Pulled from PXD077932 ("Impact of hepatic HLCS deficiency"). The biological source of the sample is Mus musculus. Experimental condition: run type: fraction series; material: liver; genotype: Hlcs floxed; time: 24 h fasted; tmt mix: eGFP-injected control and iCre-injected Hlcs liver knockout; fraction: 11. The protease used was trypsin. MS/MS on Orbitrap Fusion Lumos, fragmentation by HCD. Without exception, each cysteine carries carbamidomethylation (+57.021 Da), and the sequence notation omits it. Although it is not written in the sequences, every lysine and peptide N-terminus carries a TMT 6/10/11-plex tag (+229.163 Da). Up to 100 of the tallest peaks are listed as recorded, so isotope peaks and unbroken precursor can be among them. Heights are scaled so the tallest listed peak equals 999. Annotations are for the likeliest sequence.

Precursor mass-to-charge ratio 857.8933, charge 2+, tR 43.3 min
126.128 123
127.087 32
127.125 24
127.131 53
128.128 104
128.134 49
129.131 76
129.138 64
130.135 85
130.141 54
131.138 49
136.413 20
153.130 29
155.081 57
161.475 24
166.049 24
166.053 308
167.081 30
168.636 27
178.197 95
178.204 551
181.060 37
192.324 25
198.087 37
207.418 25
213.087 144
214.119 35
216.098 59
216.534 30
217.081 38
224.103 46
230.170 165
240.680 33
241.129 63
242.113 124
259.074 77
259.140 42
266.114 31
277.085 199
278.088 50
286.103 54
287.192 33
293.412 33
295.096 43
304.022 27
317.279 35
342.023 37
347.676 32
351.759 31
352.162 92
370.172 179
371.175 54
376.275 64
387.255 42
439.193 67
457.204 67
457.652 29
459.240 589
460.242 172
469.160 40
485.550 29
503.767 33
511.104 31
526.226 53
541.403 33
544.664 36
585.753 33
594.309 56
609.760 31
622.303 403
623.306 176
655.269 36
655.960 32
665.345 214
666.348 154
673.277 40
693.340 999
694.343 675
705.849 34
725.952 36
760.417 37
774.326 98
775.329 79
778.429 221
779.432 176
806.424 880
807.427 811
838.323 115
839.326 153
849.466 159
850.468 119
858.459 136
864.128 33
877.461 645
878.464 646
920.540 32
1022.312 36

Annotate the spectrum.
y1 166.053
y2 295.096
y4 469.160
y8 838.323
b1 287.192
b3 459.240
b4 622.303
b5 693.340
b6 806.424
b7 877.461
y2-18 277.085
y8-64 774.326
a4 594.309
a5 665.345
a6 778.429
a7 849.466
int. PG-28 127.087
int. PG 155.081
int. SQ-18 198.087
int. SQ 216.098
int. SE 217.081
int. PGS-18 224.103
int. PGS 242.113
int. PGSQ 370.172
int. PGSQS 457.204
whole tag 230.170
reporter 126.128
reporter 127.125
reporter 127.131
reporter 128.128
reporter 128.134
reporter 129.131
reporter 129.138
reporter 130.135
reporter 130.141
reporter 131.138
y2-18 M+1 278.088
int. PGSQ M+1 371.175
b3 M+1 460.242
b4 M+1 623.306
a5 M+1 666.348
b5 M+1 694.343
y8-64 M+1 775.329
a6 M+1 779.432
b6 M+1 807.427
a7 M+1 850.468
b7 M+1 878.464

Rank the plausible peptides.
GGDYALAPGSQSSEM[Oxidation]
Confidence in the match: 0.99

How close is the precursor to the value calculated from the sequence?
Calculation gives m/z 857.8932, hence an error of +0.1 ppm.